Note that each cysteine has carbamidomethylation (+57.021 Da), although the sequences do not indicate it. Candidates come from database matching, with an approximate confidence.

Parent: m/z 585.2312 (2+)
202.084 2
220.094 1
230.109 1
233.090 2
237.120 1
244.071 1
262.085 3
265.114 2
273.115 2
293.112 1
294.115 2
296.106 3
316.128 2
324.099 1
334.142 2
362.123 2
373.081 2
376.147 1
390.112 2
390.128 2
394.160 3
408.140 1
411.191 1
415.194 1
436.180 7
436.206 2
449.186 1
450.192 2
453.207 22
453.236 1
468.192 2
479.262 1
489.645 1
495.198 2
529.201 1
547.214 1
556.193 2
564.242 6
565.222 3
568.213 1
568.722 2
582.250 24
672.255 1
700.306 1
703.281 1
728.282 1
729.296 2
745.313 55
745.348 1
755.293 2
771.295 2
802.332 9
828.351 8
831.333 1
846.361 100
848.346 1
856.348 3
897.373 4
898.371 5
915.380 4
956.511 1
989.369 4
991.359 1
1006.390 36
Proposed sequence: YCTYEYDR, probability 0.99
Modifications: only the fixed ones
Chemical formula: C51H68N12O18S
Monoisotopic mass: 1168.4495 Da
Error: -1.4 ppm
Explained intensity: 78%
Cleavages seen: 5 of 7
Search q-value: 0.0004
Measured neutral mass: 1168.448 Da
Order taken from the database: Y6-R8
Fragment annotation:
453.21 y3+
582.25 y4+
745.31 y5+
846.36 y6+
1006.39 y7+
324.10 b2+
273.12 y2-NH3+
436.18 y3-NH3+
564.24 y4-H2O+
565.22 y4-NH3+
728.28 y5-NH3+
828.35 y6-H2O+
989.37 y7-NH3+
296.11 a2+
262.09 int. CT
293.11 int. YE
376.15 int. TYE-H2O
390.13 int. EYD-H2O
394.16 int. TYE
408.14 int. EYD

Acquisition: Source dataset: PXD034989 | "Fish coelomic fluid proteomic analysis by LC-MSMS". The proteins underwent trypsin digestion. Mass spectrometer used: timsTOF Pro.